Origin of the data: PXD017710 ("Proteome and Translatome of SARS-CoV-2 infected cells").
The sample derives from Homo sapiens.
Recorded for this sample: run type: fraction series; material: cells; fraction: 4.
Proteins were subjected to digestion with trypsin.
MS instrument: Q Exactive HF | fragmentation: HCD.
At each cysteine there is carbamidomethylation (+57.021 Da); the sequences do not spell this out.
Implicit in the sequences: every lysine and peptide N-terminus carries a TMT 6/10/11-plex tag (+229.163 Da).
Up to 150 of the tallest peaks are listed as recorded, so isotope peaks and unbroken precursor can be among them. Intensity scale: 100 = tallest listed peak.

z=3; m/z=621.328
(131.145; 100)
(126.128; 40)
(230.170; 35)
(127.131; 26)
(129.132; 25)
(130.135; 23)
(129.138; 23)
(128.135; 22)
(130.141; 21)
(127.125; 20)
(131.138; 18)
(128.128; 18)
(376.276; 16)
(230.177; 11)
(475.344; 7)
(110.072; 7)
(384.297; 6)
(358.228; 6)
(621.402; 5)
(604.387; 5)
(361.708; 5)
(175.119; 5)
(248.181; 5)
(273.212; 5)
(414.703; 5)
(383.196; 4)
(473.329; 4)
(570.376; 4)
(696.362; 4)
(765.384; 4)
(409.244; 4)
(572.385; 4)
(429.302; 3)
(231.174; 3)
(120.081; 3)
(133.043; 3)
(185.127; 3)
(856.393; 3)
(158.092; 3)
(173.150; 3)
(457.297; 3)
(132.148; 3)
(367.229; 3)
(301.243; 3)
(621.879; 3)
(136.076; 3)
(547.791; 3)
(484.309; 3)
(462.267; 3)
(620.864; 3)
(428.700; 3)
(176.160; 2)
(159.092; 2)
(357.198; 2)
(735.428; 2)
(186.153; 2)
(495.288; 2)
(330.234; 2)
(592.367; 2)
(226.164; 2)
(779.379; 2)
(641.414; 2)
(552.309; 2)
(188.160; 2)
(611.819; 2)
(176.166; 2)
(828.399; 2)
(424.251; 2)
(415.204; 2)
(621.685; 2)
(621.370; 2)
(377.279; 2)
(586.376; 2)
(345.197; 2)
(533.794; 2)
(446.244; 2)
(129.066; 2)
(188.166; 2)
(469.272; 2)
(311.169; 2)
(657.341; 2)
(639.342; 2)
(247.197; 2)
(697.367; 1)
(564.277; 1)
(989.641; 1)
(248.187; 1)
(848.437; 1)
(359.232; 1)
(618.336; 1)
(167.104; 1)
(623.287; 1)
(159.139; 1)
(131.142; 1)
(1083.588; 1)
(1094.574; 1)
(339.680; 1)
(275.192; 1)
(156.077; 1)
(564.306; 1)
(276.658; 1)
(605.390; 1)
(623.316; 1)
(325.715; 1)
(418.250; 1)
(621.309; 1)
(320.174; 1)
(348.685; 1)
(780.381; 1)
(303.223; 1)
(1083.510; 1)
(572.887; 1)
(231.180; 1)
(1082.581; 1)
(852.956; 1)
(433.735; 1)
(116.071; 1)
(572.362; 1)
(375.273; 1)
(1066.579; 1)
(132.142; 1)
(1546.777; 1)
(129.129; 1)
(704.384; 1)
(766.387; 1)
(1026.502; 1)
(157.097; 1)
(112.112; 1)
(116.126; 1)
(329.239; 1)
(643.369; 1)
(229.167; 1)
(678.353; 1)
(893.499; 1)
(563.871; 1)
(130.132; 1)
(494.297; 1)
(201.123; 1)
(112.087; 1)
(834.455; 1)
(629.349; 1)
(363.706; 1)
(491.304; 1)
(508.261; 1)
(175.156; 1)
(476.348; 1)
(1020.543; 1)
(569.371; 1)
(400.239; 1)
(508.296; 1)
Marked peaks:
- 376.276: y1
- 475.344: y2
- 604.387: y3
- 735.428: y4
- 893.499: y6
- 367.229: b1
- 424.251: b2
- 495.288: b3
- 552.309: b4
- 276.658: b4++
- 639.342: b5
- 320.174: b5++
- 696.362: b6
- 348.685: b6++
- 856.393: b7
- 428.700: b7++
- 1026.502: b9
- 564.277: b10++
- 586.376: y3-H2O
- 311.169: b5-H2O++
- 678.353: b6-H2O
- 339.680: b6-H2O++
- 828.399: a7
- 110.072: immonium H
- 133.043: immonium C(cam)
- 230.170: tag ion
- 126.128: tag reporter
- 127.125: tag reporter
- 127.131: tag reporter
- 128.128: tag reporter
- 128.135: tag reporter
- 129.129: tag reporter
- 129.132: tag reporter
- 129.138: tag reporter
- 130.132: tag reporter
- 130.135: tag reporter
- 130.141: tag reporter
- 131.138: tag reporter
- 131.142: tag reporter
- 131.145: tag reporter
- 132.142: tag reporter isotope
- 132.148: tag reporter isotope
- 231.174: tag ion isotope
- 377.279: y1 isotope
- 476.348: y2 isotope
- 605.390: y3 isotope
- 697.367: b6 isotope
Sequence: HGAGSGCLGTMEVK
Reliability: 0.99
Alternative assignments: n/a
PTMs: only the fixed ones; Elemental formula: C72[13C]8H134N20[15N]2O24S2; Bond coverage: 13 of 13; Protein: Partitioning defective 6 homolog beta (PARD6B, Q9BYG5); Position in protein: 7-20; Neutral mass: 1860.962 Da